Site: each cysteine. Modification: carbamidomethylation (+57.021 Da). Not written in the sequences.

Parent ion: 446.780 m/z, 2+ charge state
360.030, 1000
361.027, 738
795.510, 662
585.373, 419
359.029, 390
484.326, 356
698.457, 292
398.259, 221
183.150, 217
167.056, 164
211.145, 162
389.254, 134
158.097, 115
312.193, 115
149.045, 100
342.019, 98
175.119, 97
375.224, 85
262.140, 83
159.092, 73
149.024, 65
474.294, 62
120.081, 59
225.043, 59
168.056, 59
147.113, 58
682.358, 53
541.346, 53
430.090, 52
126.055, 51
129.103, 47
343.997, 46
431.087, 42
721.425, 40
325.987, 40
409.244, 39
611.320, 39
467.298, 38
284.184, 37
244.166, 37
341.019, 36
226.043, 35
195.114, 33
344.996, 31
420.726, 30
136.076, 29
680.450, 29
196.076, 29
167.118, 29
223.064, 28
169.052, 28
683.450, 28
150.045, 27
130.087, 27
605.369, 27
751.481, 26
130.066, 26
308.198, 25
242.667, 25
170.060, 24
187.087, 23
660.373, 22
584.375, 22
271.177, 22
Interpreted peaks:
y1	175.119
y4	484.326
y4²⁺	242.667
y5	585.373
y6	698.457
y7	795.510
y7²⁺	398.259
b2	195.114
b3	308.198
b4	409.244
b6	605.369
y2-NH3	271.177
y4-NH3	467.298
y5-H2O²⁺	284.184
y6-H2O	680.450
y7-H2O²⁺	389.254
a2	167.118
internal-PLT	312.193
Rank 1: PPLTPVLR
How sure: 75%
Competing matches: PPITPVLR 15%
Neutral mass: 891.545 Da

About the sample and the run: Sample: Homo sapiens. The method of fragmentation was HCD.